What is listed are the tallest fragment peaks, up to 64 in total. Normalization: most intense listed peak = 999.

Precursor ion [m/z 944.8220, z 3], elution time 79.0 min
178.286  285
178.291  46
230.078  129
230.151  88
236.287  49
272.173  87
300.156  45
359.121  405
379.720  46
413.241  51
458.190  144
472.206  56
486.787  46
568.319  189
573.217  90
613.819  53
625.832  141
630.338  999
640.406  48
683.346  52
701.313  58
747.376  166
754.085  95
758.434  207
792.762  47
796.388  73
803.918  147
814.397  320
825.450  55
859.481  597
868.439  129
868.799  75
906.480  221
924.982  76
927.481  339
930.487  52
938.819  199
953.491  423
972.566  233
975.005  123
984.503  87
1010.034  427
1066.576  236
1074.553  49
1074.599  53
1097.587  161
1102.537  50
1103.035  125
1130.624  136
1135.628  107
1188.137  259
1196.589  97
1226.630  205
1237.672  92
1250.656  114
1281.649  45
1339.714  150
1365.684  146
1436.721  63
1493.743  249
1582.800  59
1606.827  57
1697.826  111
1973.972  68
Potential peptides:
  DNEVDKILGLEIGADDYITKPFNPR	99%
Mods: none; Calculated monoisotopic mass: 2831.4341 Da; Precursor mass error: +3.5 ppm; Share of listed intensity explained: 87%; Organism: Escherichia coli; Measured neutral mass: 2831.444 Da
Annotated peaks:
630.34 y5
859.48 y7
1010.03 y18²⁺
953.49 y17²⁺
359.12 b3
927.48 b8
814.40 b7
1188.14 y21²⁺
1493.74 y13
1066.58 y19²⁺
972.57 y8
906.48 y24³⁺
758.43 y6
1226.63 b11
938.82 precursor-H2O³⁺
568.32 y9²⁺
747.38 y13²⁺
1097.59 b10
1339.71 b12
803.92 y14²⁺
1365.68 y11
458.19 b4
625.83 y10²⁺
1130.62 y20²⁺
230.08 b2
868.44 y15²⁺
1250.66 y10
1697.83 b16
1135.63 y9
1237.67 y22²⁺
573.22 b5
230.15 int. TK
272.17 y2
984.50 b9
924.98 y16²⁺
796.39 b7-H2O
1973.97 b18
1436.72 y12
1582.80 b15
701.31 b6
1606.83 y14
825.45 y22³⁺
613.82 b11²⁺
683.35 y11²⁺
413.24 int. LGLE
379.72 y6²⁺
486.79 y8²⁺
300.16 int. GLE

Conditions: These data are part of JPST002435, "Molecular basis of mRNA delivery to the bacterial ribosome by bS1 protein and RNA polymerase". Organism: Escherichia coli. Conditions of this sample: fraction: peptide SEC fraction 7. The digestion used trypsin. Spectra from Orbitrap Fusion Lumos, fragmentation method HCD.